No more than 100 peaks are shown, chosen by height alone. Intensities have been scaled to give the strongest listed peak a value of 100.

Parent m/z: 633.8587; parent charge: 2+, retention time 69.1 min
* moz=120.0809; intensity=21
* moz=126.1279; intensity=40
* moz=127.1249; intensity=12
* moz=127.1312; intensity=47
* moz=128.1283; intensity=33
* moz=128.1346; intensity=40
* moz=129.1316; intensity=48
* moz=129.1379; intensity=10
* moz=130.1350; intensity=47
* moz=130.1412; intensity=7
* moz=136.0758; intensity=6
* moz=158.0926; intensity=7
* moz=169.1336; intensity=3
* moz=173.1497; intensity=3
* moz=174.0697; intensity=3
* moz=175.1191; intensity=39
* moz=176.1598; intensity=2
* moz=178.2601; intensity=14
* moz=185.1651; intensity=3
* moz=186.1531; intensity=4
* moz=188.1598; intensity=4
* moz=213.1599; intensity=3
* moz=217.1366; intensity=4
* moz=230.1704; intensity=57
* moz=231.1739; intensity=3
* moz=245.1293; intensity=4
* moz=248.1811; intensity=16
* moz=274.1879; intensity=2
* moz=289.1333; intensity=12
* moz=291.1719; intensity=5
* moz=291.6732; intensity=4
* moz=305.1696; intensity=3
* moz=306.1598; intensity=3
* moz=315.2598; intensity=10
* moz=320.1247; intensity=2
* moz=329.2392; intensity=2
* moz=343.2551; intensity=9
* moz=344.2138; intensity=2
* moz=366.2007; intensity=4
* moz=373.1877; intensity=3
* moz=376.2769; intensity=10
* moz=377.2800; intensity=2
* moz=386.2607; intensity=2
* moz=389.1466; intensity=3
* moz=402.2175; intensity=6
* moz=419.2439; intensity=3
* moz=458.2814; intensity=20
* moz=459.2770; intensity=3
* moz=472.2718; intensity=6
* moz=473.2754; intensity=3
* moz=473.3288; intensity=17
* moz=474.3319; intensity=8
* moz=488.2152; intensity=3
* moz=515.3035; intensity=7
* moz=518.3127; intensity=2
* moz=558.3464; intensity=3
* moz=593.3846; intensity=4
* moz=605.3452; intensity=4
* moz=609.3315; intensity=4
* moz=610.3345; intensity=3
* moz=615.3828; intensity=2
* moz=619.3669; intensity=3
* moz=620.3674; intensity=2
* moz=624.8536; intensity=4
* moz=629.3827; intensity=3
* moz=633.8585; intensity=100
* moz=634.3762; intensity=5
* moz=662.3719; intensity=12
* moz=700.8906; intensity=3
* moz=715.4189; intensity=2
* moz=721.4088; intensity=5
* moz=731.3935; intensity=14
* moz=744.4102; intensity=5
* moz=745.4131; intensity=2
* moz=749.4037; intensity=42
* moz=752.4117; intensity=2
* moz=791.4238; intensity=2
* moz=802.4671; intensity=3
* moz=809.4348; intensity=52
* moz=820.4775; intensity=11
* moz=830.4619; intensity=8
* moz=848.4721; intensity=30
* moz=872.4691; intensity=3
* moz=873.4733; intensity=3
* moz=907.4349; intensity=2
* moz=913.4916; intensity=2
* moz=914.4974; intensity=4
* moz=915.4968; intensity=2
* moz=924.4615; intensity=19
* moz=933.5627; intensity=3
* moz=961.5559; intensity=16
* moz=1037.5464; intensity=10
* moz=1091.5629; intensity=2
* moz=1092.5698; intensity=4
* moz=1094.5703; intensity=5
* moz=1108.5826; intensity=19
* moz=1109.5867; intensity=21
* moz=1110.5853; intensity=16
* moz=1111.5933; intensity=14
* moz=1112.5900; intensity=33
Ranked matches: {"(tmt)-LDGFSVLMR": "99%"}
Modified residues: a TMT 6/10/11-plex tag on the N-terminus | Molecular formula: C54[13C]4H96N13[15N]O15S | Calculated mass: 1265.7005 Da | Mass error: +1.9 ppm | Intensity explained: 72% | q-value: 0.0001 | Protein match: Hsp70-binding protein 1 (LOC113837251, A0A3L7H5B7) | Protein positions: 227-235 | Order not fixed by the main ion series: none
Peak annotations:
120.0809: Imm-F
126.1279: reporter ion
127.1249: reporter ion
127.1312: reporter ion
128.1283: reporter ion
128.1346: reporter ion
129.1316: reporter ion
129.1379: reporter ion
130.1350: reporter ion
130.1412: reporter ion
158.0926: y1-NH3
175.1191: y1
185.1651: VL-CO internal
213.1599: VL internal
230.1704: cleaved tag
231.1739: cleaved tag 13C
289.1333: y2-NH3
306.1598: y2
315.2598: a1
320.1247: DGF internal
343.2551: b1
402.2175: y3-NH3
419.2439: y3
458.2814: b2
515.3035: b3
518.3127: y4
605.3452: y5
624.8536: parent-H2O(2+)
633.8585: parent(2+)
634.3762: a4
662.3719: b4
721.4088: a5
731.3935: b5-H2O
749.4037: b5
752.4117: y6
791.4238: y7-H2O
809.4348: y7
820.4775: a6
830.4619: b6-H2O
848.4721: b6
907.4349: y8-NH3
924.4615: y8
933.5627: a7
961.5559: b7

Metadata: Organism: Cricetulus griseus. Sample details: tmt channels: CHO-K1-IgG cells, CHL-YN-IgG cells, lung tissue (triplicates); fraction: 24. Digest: trypsin. The measurements used Orbitrap Fusion Lumos as the mass spectrometer and HCD for fragmentation.